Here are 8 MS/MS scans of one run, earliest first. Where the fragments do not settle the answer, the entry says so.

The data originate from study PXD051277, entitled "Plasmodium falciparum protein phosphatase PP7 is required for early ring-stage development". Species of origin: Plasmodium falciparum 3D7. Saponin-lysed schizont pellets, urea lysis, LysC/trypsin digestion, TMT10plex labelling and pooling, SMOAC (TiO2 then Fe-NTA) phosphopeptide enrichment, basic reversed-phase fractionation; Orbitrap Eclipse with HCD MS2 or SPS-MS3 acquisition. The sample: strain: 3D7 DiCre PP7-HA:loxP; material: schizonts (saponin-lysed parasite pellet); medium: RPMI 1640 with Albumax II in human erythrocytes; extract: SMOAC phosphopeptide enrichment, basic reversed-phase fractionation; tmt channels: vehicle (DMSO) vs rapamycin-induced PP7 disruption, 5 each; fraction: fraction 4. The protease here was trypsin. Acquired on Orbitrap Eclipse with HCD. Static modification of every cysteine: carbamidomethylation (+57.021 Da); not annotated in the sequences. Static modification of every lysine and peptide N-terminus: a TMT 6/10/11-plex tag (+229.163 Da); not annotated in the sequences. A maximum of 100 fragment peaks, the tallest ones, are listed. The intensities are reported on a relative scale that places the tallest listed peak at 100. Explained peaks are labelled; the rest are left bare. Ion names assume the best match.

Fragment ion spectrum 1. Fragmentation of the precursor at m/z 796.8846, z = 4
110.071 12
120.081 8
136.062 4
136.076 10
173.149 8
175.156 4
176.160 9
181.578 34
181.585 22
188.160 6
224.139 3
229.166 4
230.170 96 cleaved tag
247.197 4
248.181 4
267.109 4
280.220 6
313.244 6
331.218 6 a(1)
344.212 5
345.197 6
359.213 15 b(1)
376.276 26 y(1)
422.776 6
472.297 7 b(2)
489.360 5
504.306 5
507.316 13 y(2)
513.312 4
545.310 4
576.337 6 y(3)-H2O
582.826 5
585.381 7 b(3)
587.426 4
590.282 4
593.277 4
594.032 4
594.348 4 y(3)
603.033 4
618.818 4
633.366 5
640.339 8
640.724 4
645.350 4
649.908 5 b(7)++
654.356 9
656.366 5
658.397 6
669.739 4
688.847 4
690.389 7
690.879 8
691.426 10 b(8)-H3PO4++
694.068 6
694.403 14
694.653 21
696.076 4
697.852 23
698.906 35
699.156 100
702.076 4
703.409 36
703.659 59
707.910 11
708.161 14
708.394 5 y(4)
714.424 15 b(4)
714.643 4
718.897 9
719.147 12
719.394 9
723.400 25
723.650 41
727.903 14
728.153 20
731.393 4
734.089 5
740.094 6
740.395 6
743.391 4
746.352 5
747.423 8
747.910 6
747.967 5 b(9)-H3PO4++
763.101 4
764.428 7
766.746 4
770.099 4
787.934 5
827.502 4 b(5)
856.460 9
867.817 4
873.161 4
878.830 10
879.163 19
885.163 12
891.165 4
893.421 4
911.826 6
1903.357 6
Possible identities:
- EILEINKT[Phospho]LS[Phospho]RS[Phospho]LS[Phospho]NNSMK - more likely than not
- EILEINKT[Phospho]LSRS[Phospho]LS[Phospho]NNS[Phospho]MK - less likely
Neutral mass: 3183.509 Da

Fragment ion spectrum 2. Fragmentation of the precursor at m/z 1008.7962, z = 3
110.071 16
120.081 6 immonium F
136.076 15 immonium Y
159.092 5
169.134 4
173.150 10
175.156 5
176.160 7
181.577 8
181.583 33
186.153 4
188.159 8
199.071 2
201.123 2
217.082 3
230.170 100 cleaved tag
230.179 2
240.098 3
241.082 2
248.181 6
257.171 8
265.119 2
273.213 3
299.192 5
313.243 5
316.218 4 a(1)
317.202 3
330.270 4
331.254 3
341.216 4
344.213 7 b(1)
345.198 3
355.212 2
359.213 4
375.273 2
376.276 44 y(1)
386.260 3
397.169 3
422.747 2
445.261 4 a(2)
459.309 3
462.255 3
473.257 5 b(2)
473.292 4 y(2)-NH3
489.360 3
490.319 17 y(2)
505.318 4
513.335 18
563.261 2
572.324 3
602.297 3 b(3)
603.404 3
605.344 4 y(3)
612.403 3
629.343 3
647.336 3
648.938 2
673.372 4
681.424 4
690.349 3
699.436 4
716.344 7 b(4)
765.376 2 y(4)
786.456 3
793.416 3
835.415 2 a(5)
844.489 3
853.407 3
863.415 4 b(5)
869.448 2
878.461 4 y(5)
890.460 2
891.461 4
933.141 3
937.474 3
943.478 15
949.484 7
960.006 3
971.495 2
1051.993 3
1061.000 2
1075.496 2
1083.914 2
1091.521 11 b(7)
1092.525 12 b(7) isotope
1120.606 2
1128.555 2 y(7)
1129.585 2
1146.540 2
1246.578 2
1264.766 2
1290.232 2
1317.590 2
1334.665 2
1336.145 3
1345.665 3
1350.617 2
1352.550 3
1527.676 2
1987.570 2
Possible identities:
- NEENFLDLSS[Phospho]IRS[Phospho]SYLCDNK isolated at M+2 - less likely
- NEENFLDLS[Phospho]SIRS[Phospho]SYLCDNK isolated at M+2 - less likely
- NEENFLDLS[Phospho]S[Phospho]IRSSYLCDNK isolated at M+2 - less likely
- NEENFLDLSSIRS[Phospho]S[Phospho]YLCDNK isolated at M+2 - less likely
Neutral mass: 3023.367 Da (M+2 peak)

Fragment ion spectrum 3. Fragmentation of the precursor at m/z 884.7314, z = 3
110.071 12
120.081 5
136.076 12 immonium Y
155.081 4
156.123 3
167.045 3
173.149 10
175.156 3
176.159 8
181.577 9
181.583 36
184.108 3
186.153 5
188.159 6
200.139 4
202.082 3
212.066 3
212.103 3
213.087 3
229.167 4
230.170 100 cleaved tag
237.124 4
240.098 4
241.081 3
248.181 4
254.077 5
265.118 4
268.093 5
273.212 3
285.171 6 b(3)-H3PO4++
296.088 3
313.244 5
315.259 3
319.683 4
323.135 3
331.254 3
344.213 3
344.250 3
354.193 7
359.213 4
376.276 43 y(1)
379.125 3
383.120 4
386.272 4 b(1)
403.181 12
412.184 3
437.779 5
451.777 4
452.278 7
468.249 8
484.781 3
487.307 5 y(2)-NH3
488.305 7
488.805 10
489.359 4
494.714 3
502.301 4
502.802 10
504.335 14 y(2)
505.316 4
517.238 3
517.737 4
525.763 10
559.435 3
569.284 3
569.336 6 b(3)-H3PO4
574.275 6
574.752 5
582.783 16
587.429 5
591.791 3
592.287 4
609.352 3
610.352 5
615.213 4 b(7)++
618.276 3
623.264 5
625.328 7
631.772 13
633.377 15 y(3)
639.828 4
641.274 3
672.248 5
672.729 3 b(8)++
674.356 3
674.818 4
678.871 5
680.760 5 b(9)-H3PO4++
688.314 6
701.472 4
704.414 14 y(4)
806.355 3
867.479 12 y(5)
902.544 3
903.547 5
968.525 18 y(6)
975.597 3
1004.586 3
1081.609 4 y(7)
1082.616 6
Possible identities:
- RNS[Phospho]S[Phospho]S[Phospho]LDDNLITYAEQK - highly likely
Elemental formula: C97[13C]8H175N26[15N]2O45P3 | Calculated monoisotopic mass: 2651.1688 Da | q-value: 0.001 | Neutral mass: 2651.172 Da

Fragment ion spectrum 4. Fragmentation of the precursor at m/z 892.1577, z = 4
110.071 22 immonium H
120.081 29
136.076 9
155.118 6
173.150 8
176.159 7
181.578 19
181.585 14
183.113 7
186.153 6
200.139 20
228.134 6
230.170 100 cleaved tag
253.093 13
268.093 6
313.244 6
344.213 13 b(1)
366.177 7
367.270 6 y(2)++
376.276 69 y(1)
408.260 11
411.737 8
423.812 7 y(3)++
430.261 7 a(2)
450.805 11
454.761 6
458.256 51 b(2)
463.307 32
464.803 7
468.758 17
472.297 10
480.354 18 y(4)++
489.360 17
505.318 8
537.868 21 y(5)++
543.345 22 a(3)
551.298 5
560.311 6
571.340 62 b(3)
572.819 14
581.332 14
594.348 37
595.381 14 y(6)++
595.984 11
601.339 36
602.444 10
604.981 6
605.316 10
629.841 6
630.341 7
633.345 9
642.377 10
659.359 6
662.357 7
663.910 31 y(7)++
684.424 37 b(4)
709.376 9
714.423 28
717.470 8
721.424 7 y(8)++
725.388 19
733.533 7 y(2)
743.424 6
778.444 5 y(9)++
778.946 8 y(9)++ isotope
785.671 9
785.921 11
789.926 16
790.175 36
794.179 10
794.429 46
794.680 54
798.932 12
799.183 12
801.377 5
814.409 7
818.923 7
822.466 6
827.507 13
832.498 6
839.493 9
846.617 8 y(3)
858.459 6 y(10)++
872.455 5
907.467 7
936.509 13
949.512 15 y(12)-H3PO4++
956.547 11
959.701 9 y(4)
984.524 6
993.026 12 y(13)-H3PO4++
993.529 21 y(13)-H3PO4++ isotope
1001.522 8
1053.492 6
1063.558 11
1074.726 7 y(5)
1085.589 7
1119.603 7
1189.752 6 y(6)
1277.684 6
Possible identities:
- NNILS[Phospho]S[Phospho]NLS[Phospho]ASLS[Phospho]CNDHDDILKK - about even
- NNILSS[Phospho]NLS[Phospho]AS[Phospho]LS[Phospho]CNDHDDILKK - less likely
- NNILS[Phospho]S[Phospho]NLSAS[Phospho]LS[Phospho]CNDHDDILKK - less likely
- NNILS[Phospho]SNLS[Phospho]AS[Phospho]LS[Phospho]CNDHDDILKK - less likely
Neutral mass: 3564.602 Da

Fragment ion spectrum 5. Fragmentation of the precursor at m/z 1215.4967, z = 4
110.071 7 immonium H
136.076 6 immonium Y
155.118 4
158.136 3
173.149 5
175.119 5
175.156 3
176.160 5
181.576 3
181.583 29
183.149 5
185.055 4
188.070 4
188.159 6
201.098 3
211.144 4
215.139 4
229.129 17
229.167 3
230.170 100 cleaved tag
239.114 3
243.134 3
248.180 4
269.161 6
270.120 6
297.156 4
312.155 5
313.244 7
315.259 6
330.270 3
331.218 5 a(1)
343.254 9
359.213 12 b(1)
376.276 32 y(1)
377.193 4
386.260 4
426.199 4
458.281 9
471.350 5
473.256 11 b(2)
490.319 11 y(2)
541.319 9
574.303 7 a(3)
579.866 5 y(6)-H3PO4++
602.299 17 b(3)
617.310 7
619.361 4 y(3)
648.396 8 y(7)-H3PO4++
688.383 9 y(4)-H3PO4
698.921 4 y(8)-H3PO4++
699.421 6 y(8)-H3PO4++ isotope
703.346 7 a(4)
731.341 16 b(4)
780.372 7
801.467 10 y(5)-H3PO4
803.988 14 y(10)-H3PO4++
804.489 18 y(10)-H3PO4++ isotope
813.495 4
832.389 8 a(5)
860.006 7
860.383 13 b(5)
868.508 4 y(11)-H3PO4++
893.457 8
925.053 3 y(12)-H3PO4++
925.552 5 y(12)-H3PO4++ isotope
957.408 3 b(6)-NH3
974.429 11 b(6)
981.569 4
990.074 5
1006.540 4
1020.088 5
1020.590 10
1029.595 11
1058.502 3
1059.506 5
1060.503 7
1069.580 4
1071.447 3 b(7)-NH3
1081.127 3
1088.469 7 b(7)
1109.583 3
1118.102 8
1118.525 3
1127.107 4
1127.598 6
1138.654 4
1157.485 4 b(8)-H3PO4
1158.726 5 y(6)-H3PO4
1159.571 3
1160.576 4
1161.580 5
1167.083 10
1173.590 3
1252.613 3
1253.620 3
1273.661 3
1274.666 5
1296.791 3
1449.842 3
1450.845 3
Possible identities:
- ENEEENNS[Phospho]DDDDDNDS[Phospho]YNS[Phospho]IEIEPLTHKLS[Phospho]ENK - about even
- ENEEENNS[Phospho]DDDDDNDS[Phospho]Y[Phospho]NSIEIEPLTHKLS[Phospho]ENK - less likely
- ENEEENNS[Phospho]DDDDDNDSY[Phospho]NS[Phospho]IEIEPLTHKLS[Phospho]ENK - less likely
- ENEEENNSDDDDDNDS[Phospho]Y[Phospho]NS[Phospho]IEIEPLTHKLS[Phospho]ENK - less likely
Neutral mass: 4857.958 Da

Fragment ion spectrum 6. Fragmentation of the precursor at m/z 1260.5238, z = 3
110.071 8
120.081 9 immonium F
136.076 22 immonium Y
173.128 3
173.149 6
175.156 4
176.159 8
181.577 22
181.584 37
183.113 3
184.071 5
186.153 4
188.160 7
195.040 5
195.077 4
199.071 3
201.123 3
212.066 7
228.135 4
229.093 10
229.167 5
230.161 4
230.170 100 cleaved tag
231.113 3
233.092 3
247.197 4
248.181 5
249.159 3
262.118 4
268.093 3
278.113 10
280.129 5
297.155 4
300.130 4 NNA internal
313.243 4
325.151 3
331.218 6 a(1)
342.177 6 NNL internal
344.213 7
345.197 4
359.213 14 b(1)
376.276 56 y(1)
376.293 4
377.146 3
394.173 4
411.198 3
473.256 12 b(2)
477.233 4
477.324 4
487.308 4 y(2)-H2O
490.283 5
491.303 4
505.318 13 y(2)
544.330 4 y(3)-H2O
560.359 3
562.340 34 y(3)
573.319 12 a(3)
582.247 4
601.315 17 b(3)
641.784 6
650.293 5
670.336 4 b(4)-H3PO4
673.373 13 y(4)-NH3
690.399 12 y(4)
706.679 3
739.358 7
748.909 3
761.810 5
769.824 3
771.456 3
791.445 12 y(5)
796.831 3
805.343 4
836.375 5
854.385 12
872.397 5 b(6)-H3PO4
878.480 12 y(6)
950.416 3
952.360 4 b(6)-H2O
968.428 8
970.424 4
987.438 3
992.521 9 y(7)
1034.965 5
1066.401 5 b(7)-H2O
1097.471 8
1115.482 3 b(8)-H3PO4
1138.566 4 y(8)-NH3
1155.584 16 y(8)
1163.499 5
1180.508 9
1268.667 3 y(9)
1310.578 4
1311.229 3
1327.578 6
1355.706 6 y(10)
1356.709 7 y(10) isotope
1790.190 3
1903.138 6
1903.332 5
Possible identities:
- ENQS[Phospho]SDNET[Phospho]FNNAY[Phospho]NNLSIYNSTQGEK - about even
- ENQSS[Phospho]DNET[Phospho]FNNAY[Phospho]NNLSIYNSTQGEK - less likely
- ENQS[Phospho]S[Phospho]DNET[Phospho]FNNAYNNLSIYNSTQGEK - less likely
Neutral mass: 3778.550 Da

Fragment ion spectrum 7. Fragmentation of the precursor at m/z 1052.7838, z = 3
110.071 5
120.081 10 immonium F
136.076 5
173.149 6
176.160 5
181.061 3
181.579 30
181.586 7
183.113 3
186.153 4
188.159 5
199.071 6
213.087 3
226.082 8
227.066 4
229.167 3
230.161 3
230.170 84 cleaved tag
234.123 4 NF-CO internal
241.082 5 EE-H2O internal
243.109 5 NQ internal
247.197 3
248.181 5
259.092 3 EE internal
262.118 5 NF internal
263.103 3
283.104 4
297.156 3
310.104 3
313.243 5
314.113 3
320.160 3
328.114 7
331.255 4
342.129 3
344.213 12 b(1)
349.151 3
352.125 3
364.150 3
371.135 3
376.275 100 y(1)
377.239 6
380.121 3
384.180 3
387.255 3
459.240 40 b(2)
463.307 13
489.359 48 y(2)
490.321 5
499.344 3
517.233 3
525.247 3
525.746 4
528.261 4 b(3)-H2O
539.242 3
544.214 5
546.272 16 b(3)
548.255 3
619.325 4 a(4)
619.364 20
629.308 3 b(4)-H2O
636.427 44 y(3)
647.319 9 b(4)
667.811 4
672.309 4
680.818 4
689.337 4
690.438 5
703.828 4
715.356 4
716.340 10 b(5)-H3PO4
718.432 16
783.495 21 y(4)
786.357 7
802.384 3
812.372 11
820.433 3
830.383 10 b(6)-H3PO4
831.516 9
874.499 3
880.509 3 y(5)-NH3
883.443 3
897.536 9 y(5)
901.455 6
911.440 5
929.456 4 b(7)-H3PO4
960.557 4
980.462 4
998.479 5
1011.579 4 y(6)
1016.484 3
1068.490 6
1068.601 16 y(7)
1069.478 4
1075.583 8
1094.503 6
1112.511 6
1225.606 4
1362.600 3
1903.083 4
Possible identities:
- NDSTS[Phospho]NVS[Phospho]NIS[Phospho]EENQGNNFFIK - highly likely
Elemental formula: C118[13C]8H199N32[15N]2O54P3 | Calculated monoisotopic mass: 3155.3293 Da | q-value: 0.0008 | Neutral mass: 3155.330 Da

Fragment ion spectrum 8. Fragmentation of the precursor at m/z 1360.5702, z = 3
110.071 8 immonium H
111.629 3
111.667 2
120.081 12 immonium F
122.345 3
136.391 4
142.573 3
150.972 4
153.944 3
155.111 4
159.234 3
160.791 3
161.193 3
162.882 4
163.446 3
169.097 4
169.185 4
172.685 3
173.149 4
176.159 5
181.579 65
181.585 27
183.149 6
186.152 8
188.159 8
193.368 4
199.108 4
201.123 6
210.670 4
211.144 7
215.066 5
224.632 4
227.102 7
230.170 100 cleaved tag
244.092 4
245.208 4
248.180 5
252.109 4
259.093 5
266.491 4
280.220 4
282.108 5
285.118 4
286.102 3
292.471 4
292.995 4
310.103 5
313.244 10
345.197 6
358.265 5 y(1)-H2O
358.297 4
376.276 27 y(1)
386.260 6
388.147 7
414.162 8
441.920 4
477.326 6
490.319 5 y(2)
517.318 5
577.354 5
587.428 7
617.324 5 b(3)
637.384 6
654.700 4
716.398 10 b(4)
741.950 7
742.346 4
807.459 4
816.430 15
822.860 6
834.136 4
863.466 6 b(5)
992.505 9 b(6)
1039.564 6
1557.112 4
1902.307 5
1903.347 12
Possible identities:
- NCLVFEFPIIHNTEEDS[Phospho]T[Phospho]EEDNT[Phospho]EEQNK - less likely
- NCLVFEFPIIHNT[Phospho]EEDS[Phospho]TEEDNT[Phospho]EEQNK - less likely
- NCLVFEFPIIHNT[Phospho]EEDST[Phospho]EEDNT[Phospho]EEQNK - less likely
- NCLVFEFPIIHNT[Phospho]EEDS[Phospho]T[Phospho]EEDNTEEQNK - less likely
Neutral mass: 4078.689 Da